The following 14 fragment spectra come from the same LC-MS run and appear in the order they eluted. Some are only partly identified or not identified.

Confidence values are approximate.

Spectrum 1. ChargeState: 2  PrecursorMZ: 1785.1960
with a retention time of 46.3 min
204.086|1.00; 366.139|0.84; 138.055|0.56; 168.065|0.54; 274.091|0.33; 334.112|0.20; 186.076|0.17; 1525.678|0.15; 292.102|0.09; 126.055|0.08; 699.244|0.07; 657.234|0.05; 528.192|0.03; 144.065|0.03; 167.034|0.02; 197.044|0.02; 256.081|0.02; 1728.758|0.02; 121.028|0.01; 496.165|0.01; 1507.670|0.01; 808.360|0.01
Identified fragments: none
Best match: no peptide assigned

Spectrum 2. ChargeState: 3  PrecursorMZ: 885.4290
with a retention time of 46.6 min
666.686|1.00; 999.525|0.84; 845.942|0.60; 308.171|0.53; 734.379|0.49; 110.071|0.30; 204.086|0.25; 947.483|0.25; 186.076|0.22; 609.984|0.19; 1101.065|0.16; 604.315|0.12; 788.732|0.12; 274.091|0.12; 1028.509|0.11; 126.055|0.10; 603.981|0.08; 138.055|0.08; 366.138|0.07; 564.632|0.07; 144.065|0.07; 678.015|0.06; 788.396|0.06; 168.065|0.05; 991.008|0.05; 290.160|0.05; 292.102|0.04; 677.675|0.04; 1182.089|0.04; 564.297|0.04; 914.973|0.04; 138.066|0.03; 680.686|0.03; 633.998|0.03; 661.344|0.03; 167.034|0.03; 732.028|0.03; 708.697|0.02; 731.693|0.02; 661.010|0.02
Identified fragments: none
Best match: no reliable match

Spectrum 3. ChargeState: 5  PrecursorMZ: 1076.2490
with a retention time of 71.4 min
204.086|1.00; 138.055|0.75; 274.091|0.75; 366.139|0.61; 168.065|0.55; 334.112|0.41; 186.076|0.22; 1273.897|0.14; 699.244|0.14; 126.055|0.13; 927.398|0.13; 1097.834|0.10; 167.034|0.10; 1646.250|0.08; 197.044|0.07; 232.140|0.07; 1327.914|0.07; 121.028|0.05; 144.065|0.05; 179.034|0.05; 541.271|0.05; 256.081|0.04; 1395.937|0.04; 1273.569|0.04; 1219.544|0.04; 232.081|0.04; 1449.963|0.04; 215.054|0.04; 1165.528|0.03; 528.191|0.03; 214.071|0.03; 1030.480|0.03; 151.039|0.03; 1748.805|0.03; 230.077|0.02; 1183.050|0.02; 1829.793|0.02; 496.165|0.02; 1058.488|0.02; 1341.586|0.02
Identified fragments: none
Best match: unassigned

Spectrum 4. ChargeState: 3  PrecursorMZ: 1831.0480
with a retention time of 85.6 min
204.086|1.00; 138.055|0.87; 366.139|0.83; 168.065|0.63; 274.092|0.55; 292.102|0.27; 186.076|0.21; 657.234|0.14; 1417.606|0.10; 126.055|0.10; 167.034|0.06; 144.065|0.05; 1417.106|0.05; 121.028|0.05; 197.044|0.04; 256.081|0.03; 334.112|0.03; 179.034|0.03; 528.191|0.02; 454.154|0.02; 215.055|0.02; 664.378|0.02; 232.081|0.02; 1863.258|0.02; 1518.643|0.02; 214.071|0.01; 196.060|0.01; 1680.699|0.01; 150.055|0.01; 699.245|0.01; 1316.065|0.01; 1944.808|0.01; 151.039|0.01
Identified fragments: none
Best match: unidentified

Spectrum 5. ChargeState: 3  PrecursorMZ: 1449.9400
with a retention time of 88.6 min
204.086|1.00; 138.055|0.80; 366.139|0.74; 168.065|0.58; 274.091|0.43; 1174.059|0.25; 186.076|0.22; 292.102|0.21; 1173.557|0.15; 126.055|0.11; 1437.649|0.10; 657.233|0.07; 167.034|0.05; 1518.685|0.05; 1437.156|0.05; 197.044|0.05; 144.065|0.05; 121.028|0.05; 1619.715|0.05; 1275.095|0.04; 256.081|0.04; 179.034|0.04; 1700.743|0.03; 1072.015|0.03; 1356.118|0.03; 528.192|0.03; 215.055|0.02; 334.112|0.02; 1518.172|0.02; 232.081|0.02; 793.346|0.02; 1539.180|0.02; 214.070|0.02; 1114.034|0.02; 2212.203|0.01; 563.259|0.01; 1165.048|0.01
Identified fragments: none
Best match: no confident match

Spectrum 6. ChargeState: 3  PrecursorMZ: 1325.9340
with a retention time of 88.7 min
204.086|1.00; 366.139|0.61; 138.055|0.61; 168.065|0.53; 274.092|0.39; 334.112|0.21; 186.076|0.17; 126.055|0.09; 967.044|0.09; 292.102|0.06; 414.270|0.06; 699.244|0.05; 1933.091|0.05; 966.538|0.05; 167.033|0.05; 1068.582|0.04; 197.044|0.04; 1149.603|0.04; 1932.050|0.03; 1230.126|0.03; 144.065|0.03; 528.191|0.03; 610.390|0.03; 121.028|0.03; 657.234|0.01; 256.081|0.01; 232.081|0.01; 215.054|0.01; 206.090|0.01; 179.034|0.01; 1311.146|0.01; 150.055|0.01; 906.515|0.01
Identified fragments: none
Best match: unknown

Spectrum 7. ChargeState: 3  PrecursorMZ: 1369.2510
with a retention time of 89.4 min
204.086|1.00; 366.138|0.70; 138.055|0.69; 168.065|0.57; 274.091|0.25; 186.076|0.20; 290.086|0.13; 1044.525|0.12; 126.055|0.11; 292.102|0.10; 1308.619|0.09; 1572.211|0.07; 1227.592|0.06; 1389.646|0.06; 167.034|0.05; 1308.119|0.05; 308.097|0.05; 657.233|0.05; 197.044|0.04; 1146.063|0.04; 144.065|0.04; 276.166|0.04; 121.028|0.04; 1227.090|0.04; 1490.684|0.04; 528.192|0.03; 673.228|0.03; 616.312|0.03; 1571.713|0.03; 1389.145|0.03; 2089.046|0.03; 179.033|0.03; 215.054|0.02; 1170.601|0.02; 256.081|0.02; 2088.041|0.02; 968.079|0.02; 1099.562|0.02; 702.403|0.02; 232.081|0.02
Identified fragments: HexNAc fragment oxonium (138.055), HexNAc fragment oxonium (144.065), HexNAc-2H2O oxonium (168.065), HexNAc-H2O oxonium (186.076), HexNAc oxonium (204.086), NeuAc-H2O oxonium (274.091), y2 (276.166), NeuGc-H2O oxonium (290.086), NeuAc oxonium (292.102), NeuGc oxonium (308.097), HexHexNAc oxonium (366.138), Hex2HexNAc oxonium (528.192), b5 (616.312), HexHexNAcNeuAc oxonium (657.233), Y1²⁺ (1044.525), b9 (1099.562), Y2²⁺ (1146.063), b10 (1170.601), Y3²⁺ (1227.090), Y3²⁺ iso1 (1227.592), Y4²⁺ (1308.119), Y4²⁺ iso1 (1308.619), Y5²⁺ (1389.145), Y5²⁺ iso1 (1389.646), Y1 (2088.041), Y1 iso1 (2089.046)
Best match: KVC(+57.02)LDC(+57.02)PLLAPLN(+2220.77)DTR, probability 0.90
Error: +1.0 ppm

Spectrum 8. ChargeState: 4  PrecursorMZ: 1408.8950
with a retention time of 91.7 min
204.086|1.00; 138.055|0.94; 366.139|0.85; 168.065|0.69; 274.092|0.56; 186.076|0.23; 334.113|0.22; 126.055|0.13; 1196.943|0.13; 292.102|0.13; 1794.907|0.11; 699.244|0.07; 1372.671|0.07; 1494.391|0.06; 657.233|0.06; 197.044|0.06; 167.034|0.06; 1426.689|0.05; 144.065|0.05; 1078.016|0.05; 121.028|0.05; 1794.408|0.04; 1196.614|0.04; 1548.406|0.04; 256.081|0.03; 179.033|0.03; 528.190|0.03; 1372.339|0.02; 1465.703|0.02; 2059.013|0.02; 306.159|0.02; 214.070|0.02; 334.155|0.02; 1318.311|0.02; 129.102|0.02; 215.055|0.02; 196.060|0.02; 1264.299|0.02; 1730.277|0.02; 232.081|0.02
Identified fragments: none
Best match: no peptide assigned

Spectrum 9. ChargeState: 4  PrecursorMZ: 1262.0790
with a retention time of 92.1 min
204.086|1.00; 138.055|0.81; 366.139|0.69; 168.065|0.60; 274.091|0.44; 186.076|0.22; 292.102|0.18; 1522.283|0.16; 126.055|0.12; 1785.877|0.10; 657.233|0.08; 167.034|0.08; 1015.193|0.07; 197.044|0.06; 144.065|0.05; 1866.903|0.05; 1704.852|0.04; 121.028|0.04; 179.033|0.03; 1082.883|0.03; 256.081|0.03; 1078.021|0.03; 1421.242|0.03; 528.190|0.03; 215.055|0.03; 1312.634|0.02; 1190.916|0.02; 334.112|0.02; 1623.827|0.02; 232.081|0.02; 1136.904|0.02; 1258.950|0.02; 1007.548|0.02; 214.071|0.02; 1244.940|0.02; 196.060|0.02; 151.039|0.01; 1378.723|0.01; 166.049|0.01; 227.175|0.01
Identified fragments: none
Best match: no confident match

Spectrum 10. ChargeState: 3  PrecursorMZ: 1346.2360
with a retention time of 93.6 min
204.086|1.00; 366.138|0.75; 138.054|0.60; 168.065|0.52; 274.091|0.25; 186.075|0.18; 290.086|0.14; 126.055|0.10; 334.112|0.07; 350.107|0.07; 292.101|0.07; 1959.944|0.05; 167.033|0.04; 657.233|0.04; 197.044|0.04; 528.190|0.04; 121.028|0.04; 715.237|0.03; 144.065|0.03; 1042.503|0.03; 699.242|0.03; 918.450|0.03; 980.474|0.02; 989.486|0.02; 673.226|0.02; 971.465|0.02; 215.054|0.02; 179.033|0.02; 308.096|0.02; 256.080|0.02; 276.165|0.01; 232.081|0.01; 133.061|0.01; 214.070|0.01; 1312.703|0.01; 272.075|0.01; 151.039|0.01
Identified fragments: none
Best match: unidentified

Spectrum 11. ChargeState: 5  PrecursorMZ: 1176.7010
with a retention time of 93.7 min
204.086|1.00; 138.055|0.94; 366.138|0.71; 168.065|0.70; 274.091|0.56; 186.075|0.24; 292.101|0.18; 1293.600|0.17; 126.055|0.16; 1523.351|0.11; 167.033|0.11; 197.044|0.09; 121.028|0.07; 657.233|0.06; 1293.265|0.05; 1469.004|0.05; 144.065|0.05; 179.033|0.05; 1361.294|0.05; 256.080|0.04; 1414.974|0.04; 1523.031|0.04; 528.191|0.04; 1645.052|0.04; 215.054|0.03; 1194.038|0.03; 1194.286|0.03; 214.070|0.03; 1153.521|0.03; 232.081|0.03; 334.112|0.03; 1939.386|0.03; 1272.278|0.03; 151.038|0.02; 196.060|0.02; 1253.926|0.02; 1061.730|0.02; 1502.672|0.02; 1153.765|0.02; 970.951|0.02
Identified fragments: none
Best match: none found

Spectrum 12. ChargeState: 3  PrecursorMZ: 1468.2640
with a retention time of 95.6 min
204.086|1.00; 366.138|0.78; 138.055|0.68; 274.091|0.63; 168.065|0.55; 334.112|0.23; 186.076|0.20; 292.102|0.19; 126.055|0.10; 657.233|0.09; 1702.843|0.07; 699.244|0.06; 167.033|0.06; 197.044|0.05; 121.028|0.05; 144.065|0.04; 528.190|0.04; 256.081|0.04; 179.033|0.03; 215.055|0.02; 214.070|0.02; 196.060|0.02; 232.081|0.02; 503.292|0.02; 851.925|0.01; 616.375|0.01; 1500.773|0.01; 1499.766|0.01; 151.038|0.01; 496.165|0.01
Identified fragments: none
Best match: no confident match

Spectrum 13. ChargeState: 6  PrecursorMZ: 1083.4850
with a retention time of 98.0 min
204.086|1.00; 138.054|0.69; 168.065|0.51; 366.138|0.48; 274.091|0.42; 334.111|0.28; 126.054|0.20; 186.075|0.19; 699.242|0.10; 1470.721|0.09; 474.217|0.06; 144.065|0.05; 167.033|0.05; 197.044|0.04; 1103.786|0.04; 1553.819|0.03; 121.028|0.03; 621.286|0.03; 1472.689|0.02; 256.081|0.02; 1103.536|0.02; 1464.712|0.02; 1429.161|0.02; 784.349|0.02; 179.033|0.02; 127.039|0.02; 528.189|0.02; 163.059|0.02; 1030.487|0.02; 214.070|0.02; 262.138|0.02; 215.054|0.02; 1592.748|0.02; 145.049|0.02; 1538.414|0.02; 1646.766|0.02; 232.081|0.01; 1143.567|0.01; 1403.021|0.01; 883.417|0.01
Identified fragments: HexNAc fragment oxonium (138.054), HexNAc fragment oxonium (144.065), HexNAc-2H2O oxonium (168.065), HexNAc-H2O oxonium (186.075), HexNAc oxonium (204.086), y2 (262.138), NeuAc-H2O oxonium (274.091), HexHexNAc oxonium (366.138), y4 (474.217), Hex2HexNAc oxonium (528.189), y5 (621.286), y6 (784.349), y7 (883.417), y8 (1030.487), y9 (1143.567), Y0³⁺ (1403.021), Y1³⁺ (1470.721), Y2³⁺ (1538.414), y13 (1553.819)
Best match: ENGTITTNEMGREHIGHVWFTKDPSIILFVYFPDDK carrying about 2288 Da of N-glycan of unsettled composition, taking the precursor as the M+1 isotope peak, probability 0.90

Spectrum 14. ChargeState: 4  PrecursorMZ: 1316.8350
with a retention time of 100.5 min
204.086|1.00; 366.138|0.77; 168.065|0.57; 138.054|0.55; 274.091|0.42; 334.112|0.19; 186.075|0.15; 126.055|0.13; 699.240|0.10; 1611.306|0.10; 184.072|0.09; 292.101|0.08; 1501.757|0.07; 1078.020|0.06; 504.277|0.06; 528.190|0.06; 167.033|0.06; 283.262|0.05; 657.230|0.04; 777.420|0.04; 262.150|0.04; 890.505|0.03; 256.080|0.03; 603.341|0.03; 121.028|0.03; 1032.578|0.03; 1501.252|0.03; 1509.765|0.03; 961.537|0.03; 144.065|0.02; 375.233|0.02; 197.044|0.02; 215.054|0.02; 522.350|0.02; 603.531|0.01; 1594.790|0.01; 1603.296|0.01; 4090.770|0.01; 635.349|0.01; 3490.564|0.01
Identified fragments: HexNAc fragment oxonium (138.054), HexNAc fragment oxonium (144.065), HexNAc-2H2O oxonium (168.065), HexNAc-H2O oxonium (186.075), HexNAc oxonium (204.086), y2 (262.150), NeuAc-H2O oxonium (274.091), NeuAc oxonium (292.101), HexHexNAc oxonium (366.138), y3 (375.233), y4 (504.277), Hex2HexNAc oxonium (528.190), y5 (603.341), b6 (635.349), HexHexNAcNeuAc oxonium (657.230), b8 (777.420), b9 (890.505), b10 (961.537), b11 (1032.578), Y0²⁺ (1509.765), Y1²⁺ (1611.306)
Best match: VVHAVEAALAAFNAQNN(+2245.80)GSYFQLVEISR, probability 0.90
Error: -4.6 ppm

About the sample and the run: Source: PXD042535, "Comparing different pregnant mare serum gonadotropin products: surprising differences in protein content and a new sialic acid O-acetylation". Sampled organism(s): Equus caballus. The sample: material: pregnant mare serum gonadotropin product; product: company D. The proteins were cleaved with trypsin. The mass spectrometer was Q Exactive.